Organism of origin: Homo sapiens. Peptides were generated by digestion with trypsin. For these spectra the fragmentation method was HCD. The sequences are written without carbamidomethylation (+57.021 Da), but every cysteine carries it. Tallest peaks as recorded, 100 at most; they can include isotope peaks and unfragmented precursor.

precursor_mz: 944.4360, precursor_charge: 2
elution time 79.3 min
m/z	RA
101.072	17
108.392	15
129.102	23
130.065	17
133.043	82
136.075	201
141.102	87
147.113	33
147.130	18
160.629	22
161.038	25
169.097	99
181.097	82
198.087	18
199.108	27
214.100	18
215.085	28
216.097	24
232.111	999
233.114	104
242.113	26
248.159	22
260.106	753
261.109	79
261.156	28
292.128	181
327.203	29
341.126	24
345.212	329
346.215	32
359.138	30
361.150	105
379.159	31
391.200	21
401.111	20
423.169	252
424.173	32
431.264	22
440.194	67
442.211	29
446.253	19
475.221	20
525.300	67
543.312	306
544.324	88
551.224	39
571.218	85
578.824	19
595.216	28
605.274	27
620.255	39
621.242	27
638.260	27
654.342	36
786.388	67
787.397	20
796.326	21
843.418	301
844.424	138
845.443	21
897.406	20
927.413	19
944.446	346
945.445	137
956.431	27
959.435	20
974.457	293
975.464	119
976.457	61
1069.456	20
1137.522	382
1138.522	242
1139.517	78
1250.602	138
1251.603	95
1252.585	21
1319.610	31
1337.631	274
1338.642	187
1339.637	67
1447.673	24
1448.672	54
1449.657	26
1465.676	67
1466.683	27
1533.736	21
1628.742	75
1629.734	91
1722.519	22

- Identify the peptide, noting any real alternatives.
    CVYQSLYMGNEPTPTK | 99%

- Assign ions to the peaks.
  a2+ = 232.111 | b2+ = 260.106 | y10+ = 1137.522 | y3+ = 345.212 | y5+ = 543.312 | y8+ = 843.418 | y9+ = 974.457 | y12+ = 1337.631 | b3+ = 423.169 | y10+ iso1 = 1138.522 | imm. Y = 136.075 | y12+ iso1 = 1338.642 | int(YQ) = 292.128 | y8+ iso1 = 844.424 | y11+ = 1250.602 | y9+ iso1 = 975.464 | int(YQS-H2O) = 361.150 | a2+ iso1 = 233.114 | y11+ iso1 = 1251.603 | y14+ iso1 = 1629.734 | a1+ = 133.043 | int(PT-H2O) = 181.097 | b2+ iso1 = 261.109 | y10+ iso2 = 1139.517 | y14+ = 1628.742 | y13+ = 1465.676 | y12+ iso2 = 1339.637 | y5-H2O+ = 525.300 | y7+ = 786.388 | y13-NH3+ = 1448.672 | b5-H2O+ = 620.255 | b4+ = 551.224 | y6-H2O+ = 654.342 | y1+ = 147.113 | y3+ iso1 = 346.215 | b3+ iso1 = 424.173 | y12-H2O+ = 1319.610 | int(YQS) = 379.159 | y3-H2O+ = 327.203 | int(PT) = 199.108 | b5+ = 638.260 | y13+ iso1 = 1466.683 | y13-H2O+ = 1447.673 | int(QS) = 216.097 | y1-H2O+ = 129.102 | y2+ = 248.159 | y7+ iso1 = 787.397 | y4+ = 446.253 | int(QS-H2O) = 198.087 | imm. Q = 101.072

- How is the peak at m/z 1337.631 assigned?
  The peak at m/z 1337.631 is assigned to y12+, which represents the last 12 residues (SLYMGNEPTPTK), charge 1+.

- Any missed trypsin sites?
  No site was missed.